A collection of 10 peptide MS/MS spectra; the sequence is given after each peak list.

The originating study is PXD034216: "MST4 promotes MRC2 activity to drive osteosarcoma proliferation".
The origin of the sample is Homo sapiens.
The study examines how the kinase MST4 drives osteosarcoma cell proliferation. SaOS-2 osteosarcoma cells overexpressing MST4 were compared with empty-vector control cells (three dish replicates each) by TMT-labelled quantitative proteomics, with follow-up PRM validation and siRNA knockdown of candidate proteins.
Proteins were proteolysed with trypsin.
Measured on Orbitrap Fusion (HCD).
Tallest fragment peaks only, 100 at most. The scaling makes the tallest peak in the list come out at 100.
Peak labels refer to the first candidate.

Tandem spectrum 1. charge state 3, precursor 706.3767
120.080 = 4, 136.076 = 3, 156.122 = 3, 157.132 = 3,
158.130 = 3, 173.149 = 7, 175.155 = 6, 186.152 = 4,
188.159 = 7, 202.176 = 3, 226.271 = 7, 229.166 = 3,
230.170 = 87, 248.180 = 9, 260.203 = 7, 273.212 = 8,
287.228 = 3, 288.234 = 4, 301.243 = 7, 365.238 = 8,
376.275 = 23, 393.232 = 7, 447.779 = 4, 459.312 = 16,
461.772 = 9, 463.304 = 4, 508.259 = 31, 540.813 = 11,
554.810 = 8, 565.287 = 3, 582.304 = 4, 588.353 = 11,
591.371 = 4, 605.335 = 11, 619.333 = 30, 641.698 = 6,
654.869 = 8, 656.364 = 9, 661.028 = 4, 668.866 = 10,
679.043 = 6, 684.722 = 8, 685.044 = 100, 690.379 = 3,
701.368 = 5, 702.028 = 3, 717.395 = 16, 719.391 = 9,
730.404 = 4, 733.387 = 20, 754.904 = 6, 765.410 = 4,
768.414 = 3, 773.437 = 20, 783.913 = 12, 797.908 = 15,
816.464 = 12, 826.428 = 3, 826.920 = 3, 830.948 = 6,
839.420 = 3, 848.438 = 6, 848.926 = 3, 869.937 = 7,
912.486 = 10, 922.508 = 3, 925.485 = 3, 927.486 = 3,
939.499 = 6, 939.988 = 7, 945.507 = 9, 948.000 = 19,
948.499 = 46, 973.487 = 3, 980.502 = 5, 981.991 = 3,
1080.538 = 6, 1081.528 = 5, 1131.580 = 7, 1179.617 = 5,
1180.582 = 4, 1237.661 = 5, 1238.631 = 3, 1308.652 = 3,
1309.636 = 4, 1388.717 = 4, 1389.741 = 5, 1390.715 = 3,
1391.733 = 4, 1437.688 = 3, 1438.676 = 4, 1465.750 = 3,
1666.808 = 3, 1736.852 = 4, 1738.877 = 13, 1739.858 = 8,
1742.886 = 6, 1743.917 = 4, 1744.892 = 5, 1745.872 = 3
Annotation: 376.275 = y_1 +K(tmt), 393.232 = b_1 +(tmt)-Y, 508.259 = b_2 +D, 461.772 = b_4^2 +GK(tmt), 554.810 = b_5^2 +W, 1237.661 = b_6 +E, 619.333 = b_6^2, 668.866 = b_7^2 +V, 733.387 = b_8^2 +E, 797.908 = b_9^2 +E, 459.312 = y_2-CH4SO, 588.353 = y_3-CH4SO, 717.395 = y_4-CH4SO, 816.464 = y_5-CH4SO, 945.507 = y_6-CH4SO, 1131.580 = y_7-CH4SO, 768.414 = y_8-NH3^2, 365.238 = a_1, 685.044 = precursor-CH4SO^3, 136.076 = immonium Y, 230.170 = tag ion
Likeliest peptide: (tmt)-YDGK(tmt)WEVEEM(ox)K(tmt) (99%)

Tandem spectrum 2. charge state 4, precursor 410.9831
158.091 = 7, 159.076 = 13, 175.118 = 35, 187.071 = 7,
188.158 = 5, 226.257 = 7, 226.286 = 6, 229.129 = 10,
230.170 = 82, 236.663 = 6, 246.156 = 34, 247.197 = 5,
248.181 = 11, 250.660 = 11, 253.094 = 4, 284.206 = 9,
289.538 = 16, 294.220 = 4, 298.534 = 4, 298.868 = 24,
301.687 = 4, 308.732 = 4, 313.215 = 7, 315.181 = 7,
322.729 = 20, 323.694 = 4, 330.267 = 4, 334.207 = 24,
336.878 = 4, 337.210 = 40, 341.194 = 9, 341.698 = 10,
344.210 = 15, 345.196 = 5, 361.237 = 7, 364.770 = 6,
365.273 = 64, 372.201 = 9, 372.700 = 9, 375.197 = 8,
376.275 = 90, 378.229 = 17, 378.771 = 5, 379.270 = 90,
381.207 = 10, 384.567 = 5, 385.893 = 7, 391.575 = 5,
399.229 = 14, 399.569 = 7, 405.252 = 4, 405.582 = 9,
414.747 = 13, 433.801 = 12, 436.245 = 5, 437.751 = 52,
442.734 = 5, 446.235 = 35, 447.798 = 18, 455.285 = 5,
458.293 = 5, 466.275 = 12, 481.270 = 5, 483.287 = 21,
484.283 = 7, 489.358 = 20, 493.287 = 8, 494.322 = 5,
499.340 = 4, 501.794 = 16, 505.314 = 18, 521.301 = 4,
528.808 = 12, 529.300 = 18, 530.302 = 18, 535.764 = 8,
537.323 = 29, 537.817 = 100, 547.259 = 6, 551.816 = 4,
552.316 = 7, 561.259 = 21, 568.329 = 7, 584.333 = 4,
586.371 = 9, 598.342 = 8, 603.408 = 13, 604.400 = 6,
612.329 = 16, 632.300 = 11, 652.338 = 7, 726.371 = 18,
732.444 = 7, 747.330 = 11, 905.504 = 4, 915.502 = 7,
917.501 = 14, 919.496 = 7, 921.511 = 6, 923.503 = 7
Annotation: 175.118 = y_1 +R, 246.156 = y_2 +A, 375.197 = y_3 +E, 446.235 = y_4 +A, 561.259 = y_5 +D, 632.300 = y_6 +A, 747.330 = y_7 +D, 294.220 = b_1^2 +(tmt)-K(tmt), 322.729 = b_2^2 +G, 379.270 = b_3^2 +I, 447.798 = b_4^2 +H, 298.868 = b_4^3, 505.314 = b_5^2 +D, 337.210 = b_5^3, 598.342 = b_7^2 +AD, 399.229 = b_7^3, 158.091 = y_1-NH3, 229.129 = y_2-NH3, 230.170 = tag ion
Likeliest peptide: (tmt)-K(tmt)GIHDADAEAR (99%)

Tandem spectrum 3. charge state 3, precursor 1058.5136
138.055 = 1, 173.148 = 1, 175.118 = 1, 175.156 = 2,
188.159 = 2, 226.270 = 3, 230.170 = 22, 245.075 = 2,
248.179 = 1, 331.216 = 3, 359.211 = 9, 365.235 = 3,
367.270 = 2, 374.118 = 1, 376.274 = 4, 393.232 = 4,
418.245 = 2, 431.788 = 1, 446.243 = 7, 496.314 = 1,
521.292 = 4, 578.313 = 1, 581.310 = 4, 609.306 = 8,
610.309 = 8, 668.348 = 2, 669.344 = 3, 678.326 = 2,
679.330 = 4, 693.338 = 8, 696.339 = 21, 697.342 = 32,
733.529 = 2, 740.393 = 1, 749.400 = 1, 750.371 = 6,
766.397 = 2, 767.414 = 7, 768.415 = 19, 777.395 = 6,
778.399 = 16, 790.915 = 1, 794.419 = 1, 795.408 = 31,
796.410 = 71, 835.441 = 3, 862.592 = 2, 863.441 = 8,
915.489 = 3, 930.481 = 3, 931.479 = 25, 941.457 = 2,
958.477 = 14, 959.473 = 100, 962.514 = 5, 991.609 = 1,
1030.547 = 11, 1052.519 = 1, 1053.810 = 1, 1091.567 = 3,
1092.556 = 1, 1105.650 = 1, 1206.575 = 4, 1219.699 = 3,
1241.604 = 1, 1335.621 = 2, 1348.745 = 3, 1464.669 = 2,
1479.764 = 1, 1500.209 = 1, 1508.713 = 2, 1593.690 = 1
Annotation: 376.274 = y_1 +K(tmt), 733.529 = y_2 +K(tmt), 367.270 = y_2^2, 431.788 = y_3^2 +E, 991.609 = y_4 +E, 496.314 = y_4^2, 1105.650 = y_5 +N, 1219.699 = y_6 +N, 1348.745 = y_7 +E, 1479.764 = y_8 +M, 740.393 = y_8^2, 790.915 = y_9^2 +T, 393.232 = b_1 +(tmt)-Y, 521.292 = b_2 +Q, 578.313 = b_3 +G, 693.338 = b_4 +D, 750.371 = b_5 +G, 863.441 = b_6 +I, 962.514 = b_7 +V, 1091.567 = b_8 +E, 1206.575 = b_9 +D, 1335.621 = b_10 +E, 1464.669 = b_11 +E, 1593.690 = b_12 +E, 365.235 = a_1, 1052.519 = precursor-H2O^3, 230.170 = tag ion
Likeliest peptide: (tmt)-YQGDGIVEDEEETMENNEEK(tmt)K(tmt) (90%)

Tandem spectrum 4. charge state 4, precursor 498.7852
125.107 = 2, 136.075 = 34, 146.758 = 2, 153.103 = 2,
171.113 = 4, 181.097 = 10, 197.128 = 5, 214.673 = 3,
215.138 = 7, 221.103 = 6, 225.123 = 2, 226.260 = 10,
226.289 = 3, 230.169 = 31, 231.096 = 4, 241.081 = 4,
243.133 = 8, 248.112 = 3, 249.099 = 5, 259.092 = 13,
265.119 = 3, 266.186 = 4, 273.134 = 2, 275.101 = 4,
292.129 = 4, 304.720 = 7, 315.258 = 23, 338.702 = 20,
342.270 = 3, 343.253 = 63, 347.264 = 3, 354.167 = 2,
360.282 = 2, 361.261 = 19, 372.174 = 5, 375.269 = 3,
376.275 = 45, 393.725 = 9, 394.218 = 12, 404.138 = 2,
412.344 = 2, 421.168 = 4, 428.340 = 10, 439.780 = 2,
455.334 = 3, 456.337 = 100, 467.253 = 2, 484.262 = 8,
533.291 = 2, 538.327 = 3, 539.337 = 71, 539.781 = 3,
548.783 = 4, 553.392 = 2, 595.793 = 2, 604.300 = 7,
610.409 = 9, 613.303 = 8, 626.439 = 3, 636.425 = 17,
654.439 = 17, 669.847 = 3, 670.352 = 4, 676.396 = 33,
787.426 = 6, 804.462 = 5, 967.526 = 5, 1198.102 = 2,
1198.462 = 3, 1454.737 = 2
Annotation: 376.275 = y_1 +K(tmt), 539.337 = y_2 +Y, 676.396 = y_3 +H, 338.702 = y_3^2, 804.462 = y_4 +Q, 967.526 = y_5 +Y, 484.262 = y_5^2, 548.783 = y_6^2 +E, 613.303 = y_7^2 +E, 669.847 = y_8^2 +L, 343.253 = b_1 +(tmt)-I, 456.337 = b_2 +I, 553.392 = b_3 +P, 654.439 = b_4 +T, 787.426 = y_4-NH3, 394.218 = y_4-NH3^2, 539.781 = y_6-H2O^2, 604.300 = y_7-H2O^2, 636.425 = b_4-H2O, 315.258 = a_1, 428.340 = a_2, 626.439 = a_4, 197.128 = internal TL-H2O, 215.138 = internal TL, 225.123 = internal LE-H2O, 231.096 = internal EE-CO, 241.081 = internal EE-H2O, 243.133 = internal LE, 259.092 = internal EE, 292.129 = internal YQ, 354.167 = internal LEE-H2O, 372.174 = internal LEE, 421.168 = internal EYQ, 136.075 = immonium Y, 230.169 = tag ion, 670.352 = y_8^2 M+1
Likeliest peptide: (tmt)-IIPTLEEYQHYK(tmt) (99%)

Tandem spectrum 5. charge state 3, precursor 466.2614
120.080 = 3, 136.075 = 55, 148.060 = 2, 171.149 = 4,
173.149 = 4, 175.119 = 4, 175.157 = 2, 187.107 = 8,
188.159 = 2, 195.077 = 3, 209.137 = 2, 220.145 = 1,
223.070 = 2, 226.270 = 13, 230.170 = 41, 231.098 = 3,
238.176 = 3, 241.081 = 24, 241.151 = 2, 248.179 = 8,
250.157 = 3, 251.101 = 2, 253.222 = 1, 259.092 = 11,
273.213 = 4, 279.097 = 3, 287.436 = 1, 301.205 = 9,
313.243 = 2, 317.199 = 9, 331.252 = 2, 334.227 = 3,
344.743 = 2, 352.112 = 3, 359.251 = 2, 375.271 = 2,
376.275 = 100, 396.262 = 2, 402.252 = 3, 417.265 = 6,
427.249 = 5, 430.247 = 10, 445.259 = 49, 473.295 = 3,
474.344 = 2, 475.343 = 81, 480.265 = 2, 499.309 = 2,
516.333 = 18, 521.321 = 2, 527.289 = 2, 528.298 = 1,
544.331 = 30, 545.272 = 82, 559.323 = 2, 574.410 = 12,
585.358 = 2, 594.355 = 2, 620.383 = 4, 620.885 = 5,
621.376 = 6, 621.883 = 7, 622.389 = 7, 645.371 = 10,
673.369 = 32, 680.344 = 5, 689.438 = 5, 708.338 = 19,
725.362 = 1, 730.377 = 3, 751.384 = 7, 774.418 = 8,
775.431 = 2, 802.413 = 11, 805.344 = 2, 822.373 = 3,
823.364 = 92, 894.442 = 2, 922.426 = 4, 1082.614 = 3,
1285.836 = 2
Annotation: 376.275 = y_1 +K(tmt), 475.343 = y_2 +V, 238.176 = y_2^2, 574.410 = y_3 +V, 689.438 = y_4 +D, 301.205 = b_1 +(tmt)-A, 430.247 = b_2 +E, 545.272 = b_3 +D, 708.338 = b_4 +Y, 823.364 = b_5 +D, 922.426 = b_6 +V, 359.251 = y_1-NH3, 273.213 = a_1, 402.252 = a_2, 680.344 = a_4, 894.442 = a_6, 251.101 = internal DY-CO, 279.097 = internal DY, 136.075 = immonium Y, 230.170 = tag ion
Likeliest peptide: (tmt)-AEDYDVVK(tmt) (99%)

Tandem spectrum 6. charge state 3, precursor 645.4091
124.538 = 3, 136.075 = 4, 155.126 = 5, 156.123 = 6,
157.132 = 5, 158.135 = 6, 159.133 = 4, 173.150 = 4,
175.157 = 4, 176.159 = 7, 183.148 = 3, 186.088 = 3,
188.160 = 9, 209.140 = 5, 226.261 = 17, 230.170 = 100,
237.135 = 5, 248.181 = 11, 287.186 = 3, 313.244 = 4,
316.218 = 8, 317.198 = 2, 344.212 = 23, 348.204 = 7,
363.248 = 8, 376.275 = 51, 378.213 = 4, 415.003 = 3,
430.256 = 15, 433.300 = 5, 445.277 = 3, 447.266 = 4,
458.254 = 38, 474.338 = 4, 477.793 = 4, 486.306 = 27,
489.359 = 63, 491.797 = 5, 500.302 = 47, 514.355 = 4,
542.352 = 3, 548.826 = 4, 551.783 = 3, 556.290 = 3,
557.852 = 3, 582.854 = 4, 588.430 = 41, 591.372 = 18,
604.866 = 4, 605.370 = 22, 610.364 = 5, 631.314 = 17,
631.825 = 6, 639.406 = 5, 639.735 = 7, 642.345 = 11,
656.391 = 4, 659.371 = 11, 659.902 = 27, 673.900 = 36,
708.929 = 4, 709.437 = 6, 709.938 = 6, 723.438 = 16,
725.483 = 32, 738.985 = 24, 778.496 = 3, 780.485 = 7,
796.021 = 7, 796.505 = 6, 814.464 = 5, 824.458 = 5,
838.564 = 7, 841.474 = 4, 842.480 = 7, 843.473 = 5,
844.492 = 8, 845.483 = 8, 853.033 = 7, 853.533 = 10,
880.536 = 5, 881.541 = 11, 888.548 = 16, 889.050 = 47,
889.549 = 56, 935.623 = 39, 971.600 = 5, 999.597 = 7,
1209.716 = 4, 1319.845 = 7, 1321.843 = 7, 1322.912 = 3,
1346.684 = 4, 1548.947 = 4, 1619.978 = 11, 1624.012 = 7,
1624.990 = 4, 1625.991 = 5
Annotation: 376.275 = y_1 +K(tmt), 489.359 = y_2 +I, 588.430 = y_3 +V, 725.483 = y_4 +H, 363.248 = y_4^2, 838.564 = y_5 +L, 935.623 = y_6 +P, 738.985 = y_9^2 +PSK(tmt), 344.212 = b_1 +(tmt)-N, 458.254 = b_2 +N, 642.345 = b_4 +PS, 999.597 = b_5 +K(tmt), 500.302 = b_5^2, 548.826 = b_6^2 +P, 1209.716 = b_7 +L, 605.370 = b_7^2, 673.900 = b_8^2 +H, 723.438 = b_9^2 +V, 491.797 = b_5-NH3^2, 316.218 = a_1, 430.256 = a_2, 971.600 = a_5, 639.406 = precursor-H2O^3, 639.735 = precursor-NH3^3, 209.140 = internal HV-CO, 237.135 = internal HV, 348.204 = internal PLH, 542.352 = internal PSK(tmt), 656.391 = internal NPSK(tmt), 889.549 = internal PSK(tmt)PLH, 230.170 = tag ion
Likeliest peptide: (tmt)-NNPSK(tmt)PLHVIK(tmt) (99%)

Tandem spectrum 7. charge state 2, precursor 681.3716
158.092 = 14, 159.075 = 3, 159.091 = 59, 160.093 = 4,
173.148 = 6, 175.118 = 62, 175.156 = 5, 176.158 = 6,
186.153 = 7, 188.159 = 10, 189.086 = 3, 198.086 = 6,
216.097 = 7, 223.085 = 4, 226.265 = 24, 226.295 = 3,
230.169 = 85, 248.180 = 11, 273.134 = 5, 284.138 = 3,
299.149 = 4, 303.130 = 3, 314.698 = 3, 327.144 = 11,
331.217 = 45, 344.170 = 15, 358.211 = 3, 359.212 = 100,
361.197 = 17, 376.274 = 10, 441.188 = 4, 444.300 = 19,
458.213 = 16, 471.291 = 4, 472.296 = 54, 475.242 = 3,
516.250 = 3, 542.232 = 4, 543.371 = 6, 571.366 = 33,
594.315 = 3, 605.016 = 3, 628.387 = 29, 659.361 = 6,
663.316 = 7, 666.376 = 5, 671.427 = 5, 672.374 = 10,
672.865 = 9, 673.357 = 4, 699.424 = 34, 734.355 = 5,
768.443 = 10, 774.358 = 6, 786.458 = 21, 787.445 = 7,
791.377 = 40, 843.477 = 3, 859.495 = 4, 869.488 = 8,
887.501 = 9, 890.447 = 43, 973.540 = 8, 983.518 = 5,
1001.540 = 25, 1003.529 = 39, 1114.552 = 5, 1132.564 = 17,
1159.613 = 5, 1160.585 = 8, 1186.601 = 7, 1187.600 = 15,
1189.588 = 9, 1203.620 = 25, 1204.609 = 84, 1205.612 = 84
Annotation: 175.118 = y_1 +R, 361.197 = y_2 +W, 475.242 = y_3 +N, 663.316 = y_5 +ST, 734.355 = y_6 +A, 791.377 = y_7 +G, 890.447 = y_8 +V, 1003.529 = y_9 +I, 359.212 = b_1 +(tmt)-E, 472.296 = b_2 +I, 571.366 = b_3 +V, 628.387 = b_4 +G, 699.424 = b_5 +A, 786.458 = b_6 +S, 887.501 = b_7 +T, 1001.540 = b_8 +N, 158.092 = y_1-NH3, 344.170 = y_2-NH3, 458.213 = y_3-NH3, 774.358 = y_7-NH3, 768.443 = b_6-H2O, 869.488 = b_7-H2O, 331.217 = a_1, 444.300 = a_2, 543.371 = a_3, 671.427 = a_5, 672.865 = precursor-NH3^2, 159.075 = internal AS, 189.086 = internal ST, 198.086 = internal TN-H2O, 216.097 = internal TN, 303.130 = internal STN, 159.091 = immonium W, 230.169 = tag ion, 160.093 = immonium W M+1
Likeliest peptide: (tmt)-EIVGASTNWR (99%)

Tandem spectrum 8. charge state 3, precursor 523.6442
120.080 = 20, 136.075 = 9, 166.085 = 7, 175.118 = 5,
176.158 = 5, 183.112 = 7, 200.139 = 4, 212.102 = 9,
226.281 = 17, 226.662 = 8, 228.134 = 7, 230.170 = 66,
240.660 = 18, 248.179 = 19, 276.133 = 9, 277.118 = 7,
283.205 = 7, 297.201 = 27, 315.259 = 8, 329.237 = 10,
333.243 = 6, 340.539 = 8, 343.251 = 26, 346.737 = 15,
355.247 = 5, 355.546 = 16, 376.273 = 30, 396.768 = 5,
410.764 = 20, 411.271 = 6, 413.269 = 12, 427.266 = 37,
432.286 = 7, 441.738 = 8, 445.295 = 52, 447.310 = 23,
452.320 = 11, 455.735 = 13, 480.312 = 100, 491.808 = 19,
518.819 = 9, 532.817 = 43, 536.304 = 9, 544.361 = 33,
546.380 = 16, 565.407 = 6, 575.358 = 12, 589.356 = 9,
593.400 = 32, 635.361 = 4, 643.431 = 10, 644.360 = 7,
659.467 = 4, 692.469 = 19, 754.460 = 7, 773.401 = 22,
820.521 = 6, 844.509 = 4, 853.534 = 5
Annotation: 376.273 = y_1 +K(tmt), 447.310 = y_2 +A, 546.380 = y_3 +V, 659.467 = y_4 +L, 329.237 = b_1 +(tmt)-V, 644.360 = b_3 +WE, 773.401 = b_4 +E, 455.735 = b_5^2 +H, 230.170 = tag ion
Likeliest peptide: (tmt)-VWEEHLVAK(tmt) (90%)

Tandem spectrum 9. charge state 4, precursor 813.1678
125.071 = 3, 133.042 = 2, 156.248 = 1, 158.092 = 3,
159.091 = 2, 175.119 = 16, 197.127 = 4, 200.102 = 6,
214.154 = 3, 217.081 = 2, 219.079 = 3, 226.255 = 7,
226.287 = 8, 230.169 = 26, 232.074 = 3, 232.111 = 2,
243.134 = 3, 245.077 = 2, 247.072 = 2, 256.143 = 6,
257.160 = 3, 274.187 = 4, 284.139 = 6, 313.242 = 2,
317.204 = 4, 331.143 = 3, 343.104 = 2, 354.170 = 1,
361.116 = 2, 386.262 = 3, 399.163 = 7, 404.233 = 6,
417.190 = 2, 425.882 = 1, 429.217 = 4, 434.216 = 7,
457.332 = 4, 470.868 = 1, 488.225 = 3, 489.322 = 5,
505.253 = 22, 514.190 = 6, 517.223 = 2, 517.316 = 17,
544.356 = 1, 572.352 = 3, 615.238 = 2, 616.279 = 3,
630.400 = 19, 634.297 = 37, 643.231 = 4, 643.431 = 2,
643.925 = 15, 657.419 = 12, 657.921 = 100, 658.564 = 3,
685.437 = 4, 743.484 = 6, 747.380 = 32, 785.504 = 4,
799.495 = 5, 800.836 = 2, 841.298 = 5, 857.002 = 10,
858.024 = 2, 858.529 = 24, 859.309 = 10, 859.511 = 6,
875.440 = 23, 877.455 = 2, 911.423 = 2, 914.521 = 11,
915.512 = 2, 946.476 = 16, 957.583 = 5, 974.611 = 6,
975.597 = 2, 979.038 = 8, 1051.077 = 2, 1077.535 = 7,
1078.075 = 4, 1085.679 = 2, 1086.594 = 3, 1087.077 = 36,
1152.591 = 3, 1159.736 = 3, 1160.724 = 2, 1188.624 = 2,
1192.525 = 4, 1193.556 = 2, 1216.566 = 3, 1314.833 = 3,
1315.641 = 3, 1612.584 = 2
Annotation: 175.119 = y_1 +R, 274.187 = y_2 +V, 434.216 = y_3 +C(cam), 505.253 = y_4 +A, 634.297 = y_5 +E, 747.380 = y_6 +L, 875.440 = y_7 +Q, 946.476 = y_8 +A, 317.204 = b_1 +(tmt)-S, 404.233 = b_2 +S, 517.316 = b_3 +I, 630.400 = b_4 +L, 743.484 = b_5 +L, 957.583 = b_7 +DV, 1314.833 = b_8 +K(tmt), 657.921 = b_8^2, 799.495 = b_10^2 +PW, 857.002 = b_11^2 +D, 914.521 = b_12^2 +D, 979.038 = b_13^2 +E, 1087.077 = b_15^2 +TD, 1152.591 = b_16^2 +M, 158.092 = y_1-NH3, 257.160 = y_2-NH3, 417.190 = y_3-NH3, 488.225 = y_4-NH3, 429.217 = y_7-H2O^2, 1078.075 = b_15-H2O^2, 489.322 = a_3, 200.102 = internal AQ, 217.081 = internal TD, 219.079 = internal DM-CO, 232.074 = internal AC(cam), 243.134 = internal LE, 245.077 = internal DE, 247.072 = internal DM, 256.143 = internal PW-CO, 284.139 = internal PW, 331.143 = internal MAQ, 343.104 = internal EAC(cam)-H2O, 361.116 = internal EAC(cam), 399.163 = internal PWD, 457.332 = internal VK(tmt), 514.190 = internal PWDD, 643.231 = internal PWDDE, 133.042 = immonium C(cam), 159.091 = immonium W, 230.169 = tag ion
Likeliest peptide: (tmt)-SSILLDVK(tmt)PWDDETDMAQLEAC(cam)VR (99%)

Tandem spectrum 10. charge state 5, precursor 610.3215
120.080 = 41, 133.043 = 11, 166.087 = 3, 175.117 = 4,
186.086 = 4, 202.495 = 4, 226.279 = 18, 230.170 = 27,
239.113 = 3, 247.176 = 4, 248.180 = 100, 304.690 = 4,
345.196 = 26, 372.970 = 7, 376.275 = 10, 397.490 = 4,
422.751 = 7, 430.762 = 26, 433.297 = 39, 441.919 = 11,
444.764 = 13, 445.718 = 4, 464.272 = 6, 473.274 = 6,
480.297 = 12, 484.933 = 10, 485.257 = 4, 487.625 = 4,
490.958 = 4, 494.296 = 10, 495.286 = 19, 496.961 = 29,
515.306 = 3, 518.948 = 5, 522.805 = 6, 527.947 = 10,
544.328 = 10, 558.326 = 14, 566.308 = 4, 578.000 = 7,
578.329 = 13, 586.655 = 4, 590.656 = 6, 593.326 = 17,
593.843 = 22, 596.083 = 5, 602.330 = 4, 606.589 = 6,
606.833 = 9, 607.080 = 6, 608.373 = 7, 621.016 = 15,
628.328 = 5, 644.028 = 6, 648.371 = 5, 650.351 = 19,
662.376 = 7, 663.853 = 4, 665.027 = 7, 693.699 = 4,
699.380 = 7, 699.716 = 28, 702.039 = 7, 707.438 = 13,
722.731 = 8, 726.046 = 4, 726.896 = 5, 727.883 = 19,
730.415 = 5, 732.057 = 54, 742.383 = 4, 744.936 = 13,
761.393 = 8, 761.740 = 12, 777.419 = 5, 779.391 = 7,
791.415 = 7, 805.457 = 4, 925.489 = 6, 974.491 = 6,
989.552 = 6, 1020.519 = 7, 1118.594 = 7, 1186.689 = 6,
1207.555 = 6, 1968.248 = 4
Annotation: 376.275 = y_1 +K(tmt), 433.297 = y_2 +G, 593.326 = y_3 +C(cam), 650.351 = y_4 +G, 779.391 = y_5 +E, 495.286 = b_2 +(tmt)-HQ, 608.373 = b_3 +L, 304.690 = b_3^2, 707.438 = b_4 +V, 422.751 = b_5^2 +H, 473.274 = b_6^2 +T, 566.308 = b_8^2 +GE, 744.936 = b_9^2 +K(tmt), 496.961 = b_9^3, 578.329 = b_11^3 +PF, 621.016 = b_12^3 +Q, 464.272 = b_6-H2O^2, 544.328 = internal GEK(tmt), 120.080 = immonium F, 133.043 = immonium C(cam), 230.170 = tag ion
Likeliest peptide: (tmt)-HQLVHTGEK(tmt)PFQC(cam)TFEGC(cam)GK(tmt) (99%)